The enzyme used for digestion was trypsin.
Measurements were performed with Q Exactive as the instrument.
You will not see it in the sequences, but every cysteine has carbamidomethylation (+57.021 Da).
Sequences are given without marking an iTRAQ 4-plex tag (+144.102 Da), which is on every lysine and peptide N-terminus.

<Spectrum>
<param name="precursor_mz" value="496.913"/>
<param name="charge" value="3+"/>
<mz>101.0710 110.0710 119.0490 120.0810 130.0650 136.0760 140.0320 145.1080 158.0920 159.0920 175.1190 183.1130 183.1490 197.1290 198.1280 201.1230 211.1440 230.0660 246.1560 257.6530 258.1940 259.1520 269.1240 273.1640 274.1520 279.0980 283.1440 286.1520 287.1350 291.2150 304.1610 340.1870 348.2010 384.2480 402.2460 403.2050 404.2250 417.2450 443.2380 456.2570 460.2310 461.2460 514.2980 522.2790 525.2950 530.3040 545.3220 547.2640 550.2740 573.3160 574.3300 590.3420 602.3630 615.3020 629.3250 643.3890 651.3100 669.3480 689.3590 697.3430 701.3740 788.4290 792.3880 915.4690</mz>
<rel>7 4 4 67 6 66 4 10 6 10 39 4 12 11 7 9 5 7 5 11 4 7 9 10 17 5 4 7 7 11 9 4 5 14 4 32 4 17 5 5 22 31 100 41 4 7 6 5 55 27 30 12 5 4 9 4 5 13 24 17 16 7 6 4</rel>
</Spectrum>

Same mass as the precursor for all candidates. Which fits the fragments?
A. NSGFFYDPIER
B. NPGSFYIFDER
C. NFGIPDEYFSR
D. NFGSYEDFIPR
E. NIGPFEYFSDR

The answer is A. Matched fragment ions of the b and y series: 11 for A, 3 for B, 2 for C, 3 for D and 2 for E.

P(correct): 0.99
Marked peaks:
imm F	120.0810
imm Y	136.0760
whole tag	145.1080
y1-NH3	158.0920
y1	175.1190
internal-PI-CO	183.1490
internal-PI	211.1440
y4++	257.6530
b1	259.1520
internal-YD	279.0980
y2-H2O	286.1520
y2-NH3	287.1350
y2	304.1610
internal-PIE	340.1870
b3	403.2050
y3	417.2450
y4	514.2980
a4	522.2790
b4	550.2740
y5	629.3250
a5	669.3480
b5	697.3430
y6	792.3880